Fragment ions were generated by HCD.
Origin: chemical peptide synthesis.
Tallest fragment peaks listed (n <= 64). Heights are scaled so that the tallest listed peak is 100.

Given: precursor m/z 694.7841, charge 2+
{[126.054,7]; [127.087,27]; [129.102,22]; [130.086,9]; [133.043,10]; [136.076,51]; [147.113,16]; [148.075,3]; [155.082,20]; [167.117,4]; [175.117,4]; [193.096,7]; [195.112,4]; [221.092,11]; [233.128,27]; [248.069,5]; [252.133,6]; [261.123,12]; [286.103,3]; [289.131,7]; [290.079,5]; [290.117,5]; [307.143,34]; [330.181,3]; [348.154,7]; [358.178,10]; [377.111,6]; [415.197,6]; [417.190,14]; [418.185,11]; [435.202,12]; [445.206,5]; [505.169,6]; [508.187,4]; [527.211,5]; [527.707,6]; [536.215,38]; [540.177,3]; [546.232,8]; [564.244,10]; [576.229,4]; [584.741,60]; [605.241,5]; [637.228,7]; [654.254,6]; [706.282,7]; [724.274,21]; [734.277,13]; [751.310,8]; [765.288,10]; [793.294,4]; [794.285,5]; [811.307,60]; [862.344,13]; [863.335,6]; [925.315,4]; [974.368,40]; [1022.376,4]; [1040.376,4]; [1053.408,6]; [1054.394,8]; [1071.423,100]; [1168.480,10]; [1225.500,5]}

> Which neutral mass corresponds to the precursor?
With 1.00728 as the proton mass, (m/z − 1.00728) × 2 = 1387.554 Da.

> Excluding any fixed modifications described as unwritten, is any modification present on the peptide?
Yes. To be listed: carbamidomethylation on C7 and carbamidomethylation on C10.

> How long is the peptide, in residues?
11 residues in total.

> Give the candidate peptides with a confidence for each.
YGPPYSC[Carbamidomethyl]EQC[Carbamidomethyl]K, probability 99%

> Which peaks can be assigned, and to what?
{"147.113": "y1", "307.143": "y2", "435.202": "y3", "564.244": "y4", "724.274": "y5", "811.307": "y6", "974.368": "y7", "1071.423": "y8", "536.215": "y8++", "1168.480": "y9", "584.741": "y9++", "1225.500": "y10", "221.092": "b2", "415.197": "b4", "129.102": "y1-H2O", "130.086": "y1-NH3", "289.131": "y2-H2O", "290.117": "y2-NH3", "417.190": "y3-H2O", "546.232": "y4-H2O", "793.294": "y6-H2O", "794.285": "y6-NH3", "1053.408": "y8-H2O", "1054.394": "y8-NH3", "527.211": "y8-H2O++", "527.707": "y8-NH3++", "576.229": "y9-NH3++", "193.096": "a2", "127.087": "GP-CO internal", "155.082": "GP internal", "167.117": "PP-CO internal", "195.112": "PP internal", "233.128": "PY-CO internal", "248.069": "SC[Carbamidomethyl] internal", "252.133": "GPP internal", "261.123": "PY internal", "290.079": "C[Carbamidomethyl]E internal", "348.154": "PYS internal", "358.178": "PPY internal", "377.111": "SC[Carbamidomethyl]E internal", "445.206": "PPYS internal", "505.169": "SC[Carbamidomethyl]EQ internal", "508.187": "PYSC[Carbamidomethyl] internal", "540.177": "YSC[Carbamidomethyl]E internal", "605.241": "PPYSC[Carbamidomethyl] internal", "637.228": "PYSC[Carbamidomethyl]E internal", "734.277": "PPYSC[Carbamidomethyl]E internal", "765.288": "PYSC[Carbamidomethyl]EQ internal", "133.043": "imm(C(cam))", "136.076": "imm(Y)"}

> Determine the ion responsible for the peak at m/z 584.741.
What appears at m/z 584.741 is y9++, namely the last 9 residues (PPYSCEQCK), charge 2+.

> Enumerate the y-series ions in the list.
y1, y2, y3, y4, y5, y6, y7, y8, y9 and y10.

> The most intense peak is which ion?
Ion: y8. m/z: 1071.423. Corresponds to the last 8 residues (PYSCEQCK), charge 1+.